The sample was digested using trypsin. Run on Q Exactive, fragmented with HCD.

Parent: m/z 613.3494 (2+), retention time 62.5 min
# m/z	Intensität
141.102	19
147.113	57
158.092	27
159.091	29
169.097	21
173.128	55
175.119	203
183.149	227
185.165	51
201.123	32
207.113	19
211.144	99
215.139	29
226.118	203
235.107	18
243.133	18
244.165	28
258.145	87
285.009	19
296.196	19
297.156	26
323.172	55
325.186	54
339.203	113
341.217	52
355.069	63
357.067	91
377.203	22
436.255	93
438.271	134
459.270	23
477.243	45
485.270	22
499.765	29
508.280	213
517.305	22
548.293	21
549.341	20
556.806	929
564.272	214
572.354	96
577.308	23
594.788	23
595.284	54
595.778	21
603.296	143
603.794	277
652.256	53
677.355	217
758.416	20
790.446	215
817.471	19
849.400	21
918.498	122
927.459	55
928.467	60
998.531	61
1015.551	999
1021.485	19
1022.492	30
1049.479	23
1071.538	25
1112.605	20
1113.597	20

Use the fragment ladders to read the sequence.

For the precursor at m/z 613.3494 in charge state 2+, the neutral mass is 1224.684 Da.

Series: y; read from: C-terminus; start: water plus a proton (19.018):
y1 175.119: +156.101 = R
y ion 477.243: +302.124 = a gap, left open
y ion 564.272: +87.029 = S
y ion 677.355: +113.083 = L/I
y ion 790.446: +113.091 = L/I
y ion 918.498: +128.052 = Q
y ion 1015.551: +97.053 = P
y ion 1112.605: +97.054 = P
The last y ion falls 113.09 short of MH+, which corresponds to L/I

Take a proton (1.007) as the start and read the b series from the N-terminus:
b2 211.144: +210.137 = a gap that fits L/I + P (order open)
b4 436.255: +225.111 = a gap that fits P + Q (order open)
b5 549.341: +113.086 = L/I

These steps get as far as LPPQLLS<gap 302.124>R, leaving the gaps open. Mass does not tell L from I, so L stands for either.

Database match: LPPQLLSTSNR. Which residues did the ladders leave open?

302.124: TSN, 302.123 by calculation
Total: 1224.683 Da calculated, 1224.684 Da from the precursor.

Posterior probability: 99%
Ions assigned: 158.092 -> y1-NH3, 173.128 -> int(LS-CO), 175.119 -> y1, 183.149 -> a2, 201.123 -> int(LS), 211.144 -> b2, 226.118 -> int(PQ), 323.172 -> int(PPQ), 339.203 -> int(PQL), 436.255 -> b4, 477.243 -> y4, 499.765 -> y9-NH3 2+, 508.280 -> y9 2+, 548.293 -> y10-NH3 2+, 549.341 -> b5, 556.806 -> y10 2+, 564.272 -> y5, 677.355 -> y6, 790.446 -> y7, 918.498 -> y8, 998.531 -> y9-NH3, 1015.551 -> y9, 1112.605 -> y10